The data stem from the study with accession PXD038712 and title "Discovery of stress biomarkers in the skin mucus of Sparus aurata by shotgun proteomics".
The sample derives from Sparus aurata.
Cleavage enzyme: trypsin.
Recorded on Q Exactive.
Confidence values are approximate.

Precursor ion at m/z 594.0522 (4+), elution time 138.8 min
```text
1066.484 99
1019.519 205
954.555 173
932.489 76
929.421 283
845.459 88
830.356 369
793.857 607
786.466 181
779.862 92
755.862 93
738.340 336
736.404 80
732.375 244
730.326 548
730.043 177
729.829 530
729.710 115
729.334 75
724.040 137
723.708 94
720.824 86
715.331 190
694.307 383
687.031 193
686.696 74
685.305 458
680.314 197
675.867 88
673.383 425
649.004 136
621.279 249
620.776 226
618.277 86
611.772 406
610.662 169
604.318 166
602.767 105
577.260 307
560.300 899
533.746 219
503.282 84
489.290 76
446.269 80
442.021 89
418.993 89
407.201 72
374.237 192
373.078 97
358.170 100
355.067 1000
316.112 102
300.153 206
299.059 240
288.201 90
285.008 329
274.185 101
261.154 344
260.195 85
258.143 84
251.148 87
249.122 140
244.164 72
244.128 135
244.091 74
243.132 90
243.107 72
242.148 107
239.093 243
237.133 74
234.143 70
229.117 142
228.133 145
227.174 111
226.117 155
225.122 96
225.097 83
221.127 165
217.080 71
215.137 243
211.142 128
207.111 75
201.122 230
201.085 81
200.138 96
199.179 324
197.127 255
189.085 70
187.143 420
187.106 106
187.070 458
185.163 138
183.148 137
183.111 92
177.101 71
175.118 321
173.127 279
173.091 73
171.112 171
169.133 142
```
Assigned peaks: y3 +RWK at 489.290 | y4 +D at 604.318 | y5 +Q at 732.375 | y6 +L at 845.459 | y7 +S at 932.489 | y8 +S at 1019.519 | y14^3+ at 610.662 | y15^3+ +D at 649.004 | y16^3+ +L at 686.696 | y17^3+ +E at 729.710 | b2 +DA at 187.070 | b3 +E at 316.112 | b13-18^2+ at 755.862 | y17^3+ 13C at 730.043
Ranking: {"DAELDHYRQLLSSLQDRWK": 0.90}
Modifications: none
Formula: C104H161N31O33
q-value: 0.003
Protein match: Plectin b (LOC115567390, A0A671WSJ2)
Protein's organism: Sparus aurata
Order not shown by the fragments: D1-A2, H6-L11, R17-K19
Further peaks fit a co-eluting peptide: TRDVQDDVHSSFAQLLGELNK (4+), giving y2 at 261.154 | y3 at 374.237 | y4 at 503.282 | y5 at 560.300 | y6 at 673.383 | b6 at 715.331 | y7 at 786.466 | b7 at 830.356 | b8 at 929.421 | b9 at 1066.484